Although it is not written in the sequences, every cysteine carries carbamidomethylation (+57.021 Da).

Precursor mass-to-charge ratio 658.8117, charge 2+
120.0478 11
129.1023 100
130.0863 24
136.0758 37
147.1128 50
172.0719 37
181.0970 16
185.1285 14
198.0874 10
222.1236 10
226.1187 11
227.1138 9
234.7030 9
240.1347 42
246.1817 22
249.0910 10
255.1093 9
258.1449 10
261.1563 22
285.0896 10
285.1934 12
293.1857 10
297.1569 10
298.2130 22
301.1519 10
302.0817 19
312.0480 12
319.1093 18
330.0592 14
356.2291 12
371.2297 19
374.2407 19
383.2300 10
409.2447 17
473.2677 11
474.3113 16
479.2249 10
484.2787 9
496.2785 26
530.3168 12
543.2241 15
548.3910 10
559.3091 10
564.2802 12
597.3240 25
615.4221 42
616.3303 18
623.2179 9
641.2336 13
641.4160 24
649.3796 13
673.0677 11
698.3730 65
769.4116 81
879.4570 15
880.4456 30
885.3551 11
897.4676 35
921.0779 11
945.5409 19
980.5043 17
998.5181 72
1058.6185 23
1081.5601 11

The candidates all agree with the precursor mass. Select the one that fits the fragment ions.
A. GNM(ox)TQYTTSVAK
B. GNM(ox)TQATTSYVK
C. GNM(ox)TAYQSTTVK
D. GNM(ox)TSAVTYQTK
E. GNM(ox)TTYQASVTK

Option B, GNM(ox)TQATTSYVK. Match counts for b and y ions: 6 for A, 11 for B, 6 for C, 5 for D and 5 for E.

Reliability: 0.99
Fragment matches:
129.1023 → y1-H2O
130.0863 → y1-NH3
136.0758 → imm(Y)
147.1128 → y1
172.0719 → b2
246.1817 → y2
249.0910 → M(ox)T internal
255.1093 → b3-CH4SO
301.1519 → TQA internal
302.0817 → b3-NH3
319.1093 → b3
409.2447 → y3
496.2785 → y4
564.2802 → y10-H2O^2
597.3240 → y5
698.3730 → y6
769.4116 → y7
879.4570 → y8-H2O
880.4456 → y8-NH3
897.4676 → y8
980.5043 → y9-H2O
998.5181 → y9
1081.5601 → y10-CH4SO